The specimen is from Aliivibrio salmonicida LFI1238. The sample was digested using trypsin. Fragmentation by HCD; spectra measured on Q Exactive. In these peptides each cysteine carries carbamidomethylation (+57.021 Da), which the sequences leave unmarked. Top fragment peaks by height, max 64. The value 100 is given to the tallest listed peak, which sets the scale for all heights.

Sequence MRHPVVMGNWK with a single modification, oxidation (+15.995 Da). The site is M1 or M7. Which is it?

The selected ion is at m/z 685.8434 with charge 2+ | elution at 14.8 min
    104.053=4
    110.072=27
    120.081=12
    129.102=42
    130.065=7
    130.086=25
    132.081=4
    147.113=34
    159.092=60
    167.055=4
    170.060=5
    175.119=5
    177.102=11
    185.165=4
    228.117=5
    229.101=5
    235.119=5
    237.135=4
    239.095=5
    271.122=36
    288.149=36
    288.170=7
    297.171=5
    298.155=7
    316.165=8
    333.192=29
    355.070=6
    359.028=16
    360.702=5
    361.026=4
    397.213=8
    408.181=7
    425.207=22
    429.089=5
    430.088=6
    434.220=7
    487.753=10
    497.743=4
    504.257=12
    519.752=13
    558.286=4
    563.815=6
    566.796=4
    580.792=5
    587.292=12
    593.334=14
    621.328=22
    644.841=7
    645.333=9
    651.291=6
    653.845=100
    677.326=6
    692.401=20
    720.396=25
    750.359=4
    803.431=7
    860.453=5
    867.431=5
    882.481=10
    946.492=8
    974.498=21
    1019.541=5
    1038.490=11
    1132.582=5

Checked against b2 at 288.149, b5 at 621.328 and b6 at 720.396: M7 fits, no fit for M1. The modification is on M7: MRHPVVM(ox)GNWK.

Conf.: 0.99
Fragment assignments: {"imm M": 104.053, "imm H": 110.072, "y1-H2O": 129.102, "y1-NH3": 130.086, "y1": 147.113, "imm W": 159.092, "int HP": 235.119, "b2-NH3": 271.122, "b2": 288.149, "y2-NH3": 316.165, "y2": 333.192, "b6++": 360.702, "a3": 397.213, "b3-NH3": 408.181, "b3": 425.207, "b7++": 434.220, "y4": 504.257, "b9++": 519.752, "y5-CH4SO": 587.292, "a5": 593.334, "b5": 621.328, "y5": 651.291, "parent-CH4SO++": 653.845, "parent-NH3++": 677.326, "a6": 692.401, "b6": 720.396, "y6": 750.359, "b7-CH4SO": 803.431, "b8-CH4SO": 860.453, "b7": 867.431, "y8-CH4SO": 882.481, "b9-CH4SO": 974.498, "y9-CH4SO": 1019.541, "b9": 1038.490}